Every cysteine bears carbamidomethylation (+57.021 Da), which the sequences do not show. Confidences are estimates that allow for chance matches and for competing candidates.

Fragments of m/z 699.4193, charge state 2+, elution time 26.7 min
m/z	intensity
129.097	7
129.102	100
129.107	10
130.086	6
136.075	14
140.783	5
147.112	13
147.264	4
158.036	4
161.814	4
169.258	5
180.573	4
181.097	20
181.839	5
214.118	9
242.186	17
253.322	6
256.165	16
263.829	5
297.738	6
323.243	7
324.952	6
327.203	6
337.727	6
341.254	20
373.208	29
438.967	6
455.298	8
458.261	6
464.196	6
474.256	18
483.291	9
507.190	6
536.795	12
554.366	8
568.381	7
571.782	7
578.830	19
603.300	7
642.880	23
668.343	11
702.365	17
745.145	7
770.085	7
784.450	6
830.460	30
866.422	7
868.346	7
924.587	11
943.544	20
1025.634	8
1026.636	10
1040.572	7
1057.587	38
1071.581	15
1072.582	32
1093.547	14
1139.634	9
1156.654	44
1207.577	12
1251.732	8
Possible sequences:
#1 IKVNIKVETPEK 99%
Mass error: -3.5 ppm; Bond coverage: 10 of 11; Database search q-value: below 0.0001; Source protein: Iron-sulfur cluster carrier protein (Fjoh_1327, A5FKB6); Precursor neutral mass: 1396.824 Da; Residues whose order the peaks leave open: P10-E11
Fragment assignments:
147.112 → y1
373.208 → y3
474.256 → y4
603.300 → y5
702.365 → y6
830.460 → y7
943.544 → y8
1057.587 → y9
1156.654 → y10
578.830 → y10 2+
642.880 → y11 2+
242.186 → b2
341.254 → b3
455.298 → b4
568.381 → b5
924.587 → b8
1025.634 → b9
1251.732 → b11
129.102 → y1-H2O
130.086 → y1-NH3
1139.634 → y10-NH3
323.243 → b3-H2O
214.118 → internal VN
327.203 → internal VNI
458.261 → internal KVET
1026.636 → b9 13C

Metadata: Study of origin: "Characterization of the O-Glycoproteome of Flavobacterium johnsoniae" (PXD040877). The specimen is from Flavobacterium johnsoniae UW101. The sample: strain: UW101; extract: SDS-PAGE gel bands, trypsin digest. Proteins were subjected to digestion with trypsin. Instrument of acquisition: Orbitrap Fusion Lumos.